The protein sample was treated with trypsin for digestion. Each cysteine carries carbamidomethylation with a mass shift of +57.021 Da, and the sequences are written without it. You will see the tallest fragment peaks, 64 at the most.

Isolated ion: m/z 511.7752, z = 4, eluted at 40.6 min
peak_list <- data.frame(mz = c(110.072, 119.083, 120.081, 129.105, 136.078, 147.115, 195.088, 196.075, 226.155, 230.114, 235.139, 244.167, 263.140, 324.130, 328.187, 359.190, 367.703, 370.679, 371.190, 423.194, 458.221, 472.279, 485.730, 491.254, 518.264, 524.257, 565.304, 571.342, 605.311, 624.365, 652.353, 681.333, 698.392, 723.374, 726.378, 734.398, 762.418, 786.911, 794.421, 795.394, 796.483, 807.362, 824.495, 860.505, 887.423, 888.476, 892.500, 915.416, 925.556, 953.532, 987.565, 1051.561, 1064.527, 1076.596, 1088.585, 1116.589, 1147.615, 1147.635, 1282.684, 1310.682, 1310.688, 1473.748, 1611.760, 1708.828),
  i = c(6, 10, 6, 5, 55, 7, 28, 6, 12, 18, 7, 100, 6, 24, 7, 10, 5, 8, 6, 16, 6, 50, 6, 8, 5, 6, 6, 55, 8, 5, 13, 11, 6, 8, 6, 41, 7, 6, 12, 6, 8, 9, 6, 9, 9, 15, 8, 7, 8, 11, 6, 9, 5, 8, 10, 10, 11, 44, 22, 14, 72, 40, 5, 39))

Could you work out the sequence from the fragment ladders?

The precursor's neutral mass is 2043.072 Da, given m/z 511.7752 and charge 4+.

y ladder, read from the C-terminal end, beginning with water plus a proton (19.018):
y1 147.115: +128.097 = K
y2 244.167: +97.052 = P
y3 359.190: +115.023 = D
y4 472.279: +113.089 = L/I
y5 571.342: +99.063 = V
y6 734.398: +163.056 = Y
Step from the last y ion to MH+: 1309.68 = a gap (residues unknown)

Stepping through the b ions from the N-terminus, beginning from a proton (1.007):
b2 195.088: +194.081 = perhaps G + H (order unknown)
b3 324.130: +129.042 = E
b4 423.194: +99.064 = V
b5 524.257: +101.063 = T
b? 892.500: +368.243 = a gap (residues unknown)
b? 1076.596: +184.096 = perhaps P + S (order unknown)
b? 1147.615: +71.019 = A
b? 1310.682: +163.067 = Y
b? 1473.748: +163.066 = Y

These singly charged ions give only part of the sequence: [gap 194.081]EVT[gap 368.243][gap 184.096]AYYVLDPK. L is written for L/I.

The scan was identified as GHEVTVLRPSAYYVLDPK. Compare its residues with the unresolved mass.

The gap of 194.081 is GH, calculated 194.080.
The gap of 368.243 is VLR, calculated 368.254.
The gap of 184.096 is PS, calculated 184.085.
Peptide mass: 2043.079 Da (calculated).

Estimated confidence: almost certain, 99%
Annotation:
y1	147.115
y2	244.167
y3	359.190
y4	472.279
y5	571.342
y6	734.398
y6 2+	367.703
b2	195.088
b3	324.130
b4	423.194
b5	524.257
b8	892.500
b10	1076.596
b11	1147.615
b12	1310.682
b13	1473.748
b14 2+	786.911
y1-H2O	129.105
y2-H2O	226.155
b6-H2O	605.311
b11-H2O 2+	565.304
a12	1282.684
int(YV)	263.140
int(VLD)	328.187
int(YVLD)	491.254
int(PSAYYV)	681.333
imm. H	110.072
imm. Y	136.078